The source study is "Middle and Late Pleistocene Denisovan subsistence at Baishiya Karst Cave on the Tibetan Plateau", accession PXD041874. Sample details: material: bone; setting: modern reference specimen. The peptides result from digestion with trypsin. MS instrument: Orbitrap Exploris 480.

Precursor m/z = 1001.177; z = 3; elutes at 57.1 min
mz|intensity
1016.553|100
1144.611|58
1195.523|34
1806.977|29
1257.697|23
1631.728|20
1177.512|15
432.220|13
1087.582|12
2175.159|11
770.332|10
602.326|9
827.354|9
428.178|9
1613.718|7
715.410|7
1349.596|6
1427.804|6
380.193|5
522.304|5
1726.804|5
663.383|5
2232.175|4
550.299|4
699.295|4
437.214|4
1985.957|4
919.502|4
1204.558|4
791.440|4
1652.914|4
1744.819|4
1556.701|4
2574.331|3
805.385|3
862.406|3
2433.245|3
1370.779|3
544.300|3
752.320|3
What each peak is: {"y10": 1016.553, "y12": 1144.611, "b14": 1195.523, "y19": 1806.977, "y13": 1257.697, "b19": 1631.728, "b14-H2O": 1177.512, "y4": 432.220, "y11": 1087.582, "y23": 2175.159, "b9": 770.332, "y6": 602.326, "b10": 827.354, "b5": 428.178, "b19-H2O": 1613.718, "y7": 715.410, "b16": 1349.596, "y15": 1427.804, "internal PGPQ": 380.193, "b20-H2O": 1726.804, "y24": 2232.175, "internal PGPQGL": 550.299, "b8": 699.295, "internal PGPQG": 437.214, "b23": 1985.957, "y9": 919.502, "y17": 1652.914, "b20": 1744.819, "b18-H2O": 1556.701, "y28": 2574.331, "y14": 1370.779, "y11 2+": 544.300, "b9-H2O": 752.320}
First choice: GPSGEP[+15.9949]GTAGPP[+15.9949]GTPGPQGLLGAPGFLGLP[+15.9949]GSR 70% / anything else 30%